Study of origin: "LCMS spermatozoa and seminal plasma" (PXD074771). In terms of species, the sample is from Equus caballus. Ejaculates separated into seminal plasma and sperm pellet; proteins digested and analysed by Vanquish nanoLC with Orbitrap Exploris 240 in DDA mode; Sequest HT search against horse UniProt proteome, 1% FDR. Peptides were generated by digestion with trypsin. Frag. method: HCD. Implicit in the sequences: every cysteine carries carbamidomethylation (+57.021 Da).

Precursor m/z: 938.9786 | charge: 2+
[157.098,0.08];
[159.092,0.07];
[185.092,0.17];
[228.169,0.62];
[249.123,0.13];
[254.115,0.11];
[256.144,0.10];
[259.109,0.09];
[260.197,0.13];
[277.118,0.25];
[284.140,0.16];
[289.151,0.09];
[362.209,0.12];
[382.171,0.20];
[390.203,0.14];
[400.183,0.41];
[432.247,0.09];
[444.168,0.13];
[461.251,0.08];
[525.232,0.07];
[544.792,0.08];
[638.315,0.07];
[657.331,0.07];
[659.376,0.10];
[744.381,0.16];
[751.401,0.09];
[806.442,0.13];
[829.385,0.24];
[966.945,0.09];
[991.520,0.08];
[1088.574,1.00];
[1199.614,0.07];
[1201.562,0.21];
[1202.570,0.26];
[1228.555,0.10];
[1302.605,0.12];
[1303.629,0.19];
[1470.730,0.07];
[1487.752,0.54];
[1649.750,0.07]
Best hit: (+27.99)-TFIPSSQPGQFNLGDIK (confidence 0.85)
Formula: C85H129N21O27; Precursor mass error: +3.2 ppm; Intensity explained: 62%; Protein: Lipocalin 2 (LCN2, A0A9L0SLH9); Taxon: Equus caballus; Observed mass: 1875.943 Da; Order not fixed by the main ion series: T1-F2, P4-Q7, G9-Q10, N12-L13, G14-D15, I16-K17
Ion assignments:
260.197: y2
432.247: y4
659.376: y6
806.442: y7
991.520: y9
1088.574: y10
544.792: y10^2
1487.752: y14
744.381: y14^2
277.118: b2
390.203: b3
1199.614: y11-NH3
1470.730: y14-NH3
259.109: b2-H2O
1201.562: b11-NH3
249.123: a2
362.209: a3
157.098: internal PS-CO
185.092: internal PS
400.183: internal PSSQ
1202.570: b11-NH3 iso1